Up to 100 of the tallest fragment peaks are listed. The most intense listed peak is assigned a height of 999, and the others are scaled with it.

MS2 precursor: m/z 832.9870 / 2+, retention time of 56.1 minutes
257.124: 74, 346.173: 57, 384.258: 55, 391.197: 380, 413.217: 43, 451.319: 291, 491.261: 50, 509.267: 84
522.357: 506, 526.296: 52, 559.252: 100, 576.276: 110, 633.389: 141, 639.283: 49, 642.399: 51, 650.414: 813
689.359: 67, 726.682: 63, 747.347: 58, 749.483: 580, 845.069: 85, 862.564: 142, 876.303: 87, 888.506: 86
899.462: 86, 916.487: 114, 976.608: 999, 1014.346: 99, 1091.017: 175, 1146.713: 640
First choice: NYIQGINLVQAK(+304.21)
Certainty: confident
Modifications: a TMTpro tag on K12; Elemental formula: C69[13C]7H126N18[15N]2O21; Precursor error: +0.8 ppm; Matched intensity: 82%; From protein: Large ribosomal subunit protein bL12m (MRPL12, P52815); Location: 151-162; Protein's organism: Homo sapiens; Precursor neutral mass: 1663.959 Da; Residues the ladder does not order: N1-I3
Assigned peaks: 391.197 [b3+], 413.217 [internal QGIN], 451.319 [y1+], 522.357 [y2+], 559.252 [b5-NH3+], 576.276 [b5+], 633.389 [y3-NH3+], 650.414 [y3+], 689.359 [b6+], 749.483 [y4+], 862.564 [y5+], 899.462 [b8-NH3+], 916.487 [b8+], 976.608 [y6+], 1146.713 [y8+]

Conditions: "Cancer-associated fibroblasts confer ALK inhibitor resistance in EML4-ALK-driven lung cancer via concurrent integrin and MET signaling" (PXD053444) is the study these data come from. Organism: Homo sapiens. Sample conditions: run type: fraction series; extract: whole proteome (no phospho-enrichment); tmt channels: vehicle (DMSO) or ALK inhibitor (AL1), monoculture or coculture with fibroblasts, 4 replicates each; fraction: 16. Protease for the digest: trypsin. Instrument: Q Exactive.